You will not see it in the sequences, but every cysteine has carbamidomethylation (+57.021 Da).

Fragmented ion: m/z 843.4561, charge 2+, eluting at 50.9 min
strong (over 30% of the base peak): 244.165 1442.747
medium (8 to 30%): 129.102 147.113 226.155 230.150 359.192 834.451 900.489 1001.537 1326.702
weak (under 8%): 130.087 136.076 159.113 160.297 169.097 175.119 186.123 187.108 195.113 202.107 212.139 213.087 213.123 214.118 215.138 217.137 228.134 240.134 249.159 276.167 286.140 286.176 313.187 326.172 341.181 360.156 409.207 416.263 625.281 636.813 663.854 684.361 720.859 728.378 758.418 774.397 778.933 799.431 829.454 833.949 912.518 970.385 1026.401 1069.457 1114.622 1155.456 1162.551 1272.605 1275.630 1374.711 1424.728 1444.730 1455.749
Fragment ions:
147.11 → y1 +K
244.17 → y2 +P
359.19 → y3 +D
774.40 → y7
778.93 → y14^2
799.43 → b7
912.52 → b8 +I
1442.75 → b13
129.10 → y1-H2O
130.09 → y1-NH3
226.16 → y2-H2O
341.18 → y3-H2O
1424.73 → b13-H2O
215.14 → a2
834.45 → prec-H2O^2
213.09 → DP internal
326.17 → LDP internal
Top hit: EIGRTEIITNSLDPK - probable, 90%
Molecular formula: C72H124N20O26
Monoisotopic mass: 1684.8996 Da
Bonds covered: 6 of 14
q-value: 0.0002
Protein: N/a (Copine, D7FXN0)
Position in protein: 56-70
Species: Ectocarpus siliculosus
Measured neutral mass: 1684.898 Da
Residues the ladder does not order: I2-I7, T9-L12

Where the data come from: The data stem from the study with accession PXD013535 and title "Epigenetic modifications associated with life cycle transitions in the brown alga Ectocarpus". Taxonomy: Ectocarpus siliculosus. Recorded for this sample: strain: Ec32; material: histones from isolated nuclei; extract: acid-extracted histones, SDS-PAGE gel band, protease digest. enzyme=trypsin. Instrument used: Q Exactive HF-X. Fragmentation used: HCD.